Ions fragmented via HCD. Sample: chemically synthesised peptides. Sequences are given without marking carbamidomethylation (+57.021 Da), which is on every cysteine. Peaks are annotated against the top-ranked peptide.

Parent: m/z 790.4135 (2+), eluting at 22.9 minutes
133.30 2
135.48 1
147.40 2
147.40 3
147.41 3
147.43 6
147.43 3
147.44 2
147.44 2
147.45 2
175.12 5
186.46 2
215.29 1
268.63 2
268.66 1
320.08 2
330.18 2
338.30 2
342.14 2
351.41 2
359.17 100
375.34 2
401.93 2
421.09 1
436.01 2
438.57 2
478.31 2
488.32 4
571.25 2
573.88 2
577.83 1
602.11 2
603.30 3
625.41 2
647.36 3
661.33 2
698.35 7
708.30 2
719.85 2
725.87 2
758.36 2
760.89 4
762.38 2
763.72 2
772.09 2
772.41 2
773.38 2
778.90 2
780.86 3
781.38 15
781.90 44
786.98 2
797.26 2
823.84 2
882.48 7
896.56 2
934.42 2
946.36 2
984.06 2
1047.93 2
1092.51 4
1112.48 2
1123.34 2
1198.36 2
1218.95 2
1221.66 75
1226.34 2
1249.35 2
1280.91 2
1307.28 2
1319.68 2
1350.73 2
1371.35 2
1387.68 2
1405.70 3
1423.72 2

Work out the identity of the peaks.
175.12 y1+, 488.32 y4+, 882.48 y7+, 1221.66 y10+, 1423.72 y12+, 359.17 b3+, 698.35 b6+, 1092.51 b9+, 603.30 b10++, 1405.70 b12+, 342.14 b3-NH3+, 781.90 precursor-NH3++

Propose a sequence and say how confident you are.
{"RSDPIEHQEILSR": "very likely"}

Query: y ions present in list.
y1, y4, y7, y10 and y12.

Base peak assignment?
Peak m/z 359.17 -> b3+: the first 3 residues (RSD), charge 1+.